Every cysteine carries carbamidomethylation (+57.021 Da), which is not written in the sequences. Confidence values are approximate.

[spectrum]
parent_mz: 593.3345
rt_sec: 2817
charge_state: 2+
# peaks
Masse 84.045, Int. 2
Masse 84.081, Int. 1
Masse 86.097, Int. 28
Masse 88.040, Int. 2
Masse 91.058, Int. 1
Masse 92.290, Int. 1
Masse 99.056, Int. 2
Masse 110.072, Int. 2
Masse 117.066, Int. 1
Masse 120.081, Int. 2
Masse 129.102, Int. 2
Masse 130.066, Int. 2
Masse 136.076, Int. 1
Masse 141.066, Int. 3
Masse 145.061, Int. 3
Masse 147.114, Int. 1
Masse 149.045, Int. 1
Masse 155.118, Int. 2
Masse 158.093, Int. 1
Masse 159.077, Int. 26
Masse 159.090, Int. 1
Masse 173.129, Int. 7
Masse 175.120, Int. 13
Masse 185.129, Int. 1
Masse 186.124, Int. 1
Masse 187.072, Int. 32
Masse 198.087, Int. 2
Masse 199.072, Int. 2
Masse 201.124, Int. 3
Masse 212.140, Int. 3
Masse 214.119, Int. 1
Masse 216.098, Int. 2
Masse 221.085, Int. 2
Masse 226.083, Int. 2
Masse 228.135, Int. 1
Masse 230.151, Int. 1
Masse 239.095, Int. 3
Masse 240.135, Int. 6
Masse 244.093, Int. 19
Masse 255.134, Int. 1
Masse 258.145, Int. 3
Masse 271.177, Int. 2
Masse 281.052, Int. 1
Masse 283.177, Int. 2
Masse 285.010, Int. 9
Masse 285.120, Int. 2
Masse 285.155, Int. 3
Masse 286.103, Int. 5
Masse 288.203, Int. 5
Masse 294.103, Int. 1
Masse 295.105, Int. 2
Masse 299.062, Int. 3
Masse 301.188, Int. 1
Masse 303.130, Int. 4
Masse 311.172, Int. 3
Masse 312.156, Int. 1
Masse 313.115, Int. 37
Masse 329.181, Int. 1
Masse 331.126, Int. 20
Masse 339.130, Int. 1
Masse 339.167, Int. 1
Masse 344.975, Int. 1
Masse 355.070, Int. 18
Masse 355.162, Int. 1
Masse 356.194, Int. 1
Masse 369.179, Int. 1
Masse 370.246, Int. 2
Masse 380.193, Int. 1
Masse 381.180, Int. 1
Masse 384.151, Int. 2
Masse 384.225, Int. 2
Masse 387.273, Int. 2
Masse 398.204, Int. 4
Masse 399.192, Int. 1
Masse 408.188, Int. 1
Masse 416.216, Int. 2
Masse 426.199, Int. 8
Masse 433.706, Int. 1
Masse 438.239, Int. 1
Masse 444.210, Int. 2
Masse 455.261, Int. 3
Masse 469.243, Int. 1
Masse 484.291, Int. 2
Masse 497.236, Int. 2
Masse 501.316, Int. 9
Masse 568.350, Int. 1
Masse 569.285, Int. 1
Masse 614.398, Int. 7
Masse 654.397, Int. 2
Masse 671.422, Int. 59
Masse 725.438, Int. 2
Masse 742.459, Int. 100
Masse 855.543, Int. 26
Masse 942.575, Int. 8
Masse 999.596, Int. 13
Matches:
1) DAGSIAGLNVLR (0.99)
Elemental formula: C50H88N16O17
Theoretical neutral mass: 1184.6513 Da
Mass error: +2.6 ppm
Bonds covered: 10 of 11
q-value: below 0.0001
From protein: non-chaperonin molecular chaperone ATPase (FUG_LOCUS257980, A0A2H3GBU1)
Position in protein: 163-174
Neutral mass: 1184.654 Da
Order not fixed by the main ion series: D1-A2
What each peak is:
175.120  y1+
288.203  y2+
387.273  y3+
501.316  y4+
614.398  y5+
671.422  y6+
742.459  y7+
855.543  y8+
942.575  y9+
999.596  y10+
187.072  b2+
244.093  b3+
331.126  b4+
444.210  b5+
158.093  y1-NH3+
271.177  y2-NH3+
370.246  y3-NH3+
484.291  y4-NH3+
654.397  y6-NH3+
725.438  y7-NH3+
226.083  b3-H2O+
313.115  b4-H2O+
426.199  b5-H2O+
497.236  b6-H2O+
88.040  a1+
159.077  a2+
216.098  a3+
303.130  a4+
416.216  a5+
117.066  internal-GS-CO
145.061  internal-GS
173.129  internal-SI-CO
185.129  internal-IA
186.124  internal-NV-CO
201.124  internal-SI
214.119  internal-NV
228.135  internal-LN
240.135  internal-GSI-H2O
258.145  internal-GSI
285.155  internal-GLN
329.181  internal-AGSI
356.194  internal-AGLN
384.225  internal-GLNV
86.097  imm(L/I)

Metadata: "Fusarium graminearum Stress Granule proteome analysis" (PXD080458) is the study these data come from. Sample: Fusarium graminearum. Experimental condition: extract: stress granule-enriched fraction. Cleavage enzyme: trypsin. Measurements were performed with Q Exactive as the instrument.